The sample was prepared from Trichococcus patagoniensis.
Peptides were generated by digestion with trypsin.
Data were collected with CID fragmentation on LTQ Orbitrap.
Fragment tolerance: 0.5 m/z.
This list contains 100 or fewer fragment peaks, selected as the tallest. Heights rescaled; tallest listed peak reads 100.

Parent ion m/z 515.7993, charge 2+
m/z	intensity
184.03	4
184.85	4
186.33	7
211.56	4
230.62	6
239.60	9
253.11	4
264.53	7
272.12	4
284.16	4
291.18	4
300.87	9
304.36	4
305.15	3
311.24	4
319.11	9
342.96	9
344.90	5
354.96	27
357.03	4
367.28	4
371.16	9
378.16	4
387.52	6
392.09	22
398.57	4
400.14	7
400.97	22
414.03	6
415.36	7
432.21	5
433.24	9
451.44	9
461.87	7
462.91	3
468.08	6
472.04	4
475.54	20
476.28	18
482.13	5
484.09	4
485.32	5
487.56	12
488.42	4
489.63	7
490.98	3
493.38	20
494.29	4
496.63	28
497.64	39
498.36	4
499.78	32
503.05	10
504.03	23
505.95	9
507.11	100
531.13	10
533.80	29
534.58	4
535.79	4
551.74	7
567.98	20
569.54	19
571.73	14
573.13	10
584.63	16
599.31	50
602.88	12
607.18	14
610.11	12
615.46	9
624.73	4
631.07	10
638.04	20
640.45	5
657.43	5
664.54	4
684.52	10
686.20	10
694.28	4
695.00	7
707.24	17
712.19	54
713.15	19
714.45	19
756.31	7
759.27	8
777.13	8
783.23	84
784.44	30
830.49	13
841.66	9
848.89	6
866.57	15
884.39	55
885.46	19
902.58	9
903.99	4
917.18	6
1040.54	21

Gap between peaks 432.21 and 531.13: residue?
The gap comes to 98.92. The residue that fits is valine (V), residue mass 99.07.

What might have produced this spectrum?
* RDEVVIATK, 99%

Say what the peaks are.
b2+ 272.12, y3+ 319.11, b3+ 400.97, y4-H2O+ 414.03, y4+ 432.21, b4-H2O+ 482.13, b4+ 499.78, precursor-H2O++ 507.11, y5+ 531.13, b5+ 599.31, b6-H2O+ 694.28, b6+ 712.19, b6+ iso1 713.15, y7+ 759.27, b7+ 783.23, b8+ 884.39, b8+ iso1 885.46

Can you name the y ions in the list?
y3, y4, y5 and y7.

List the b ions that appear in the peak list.
b2, b3, b4, b5, b6, b7 and b8.

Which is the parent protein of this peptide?
Aryl-alcohol dehydrogenase-like predicted oxidoreductase (C8U37_1158, A0A2T5IGK0), residues 80 to 88.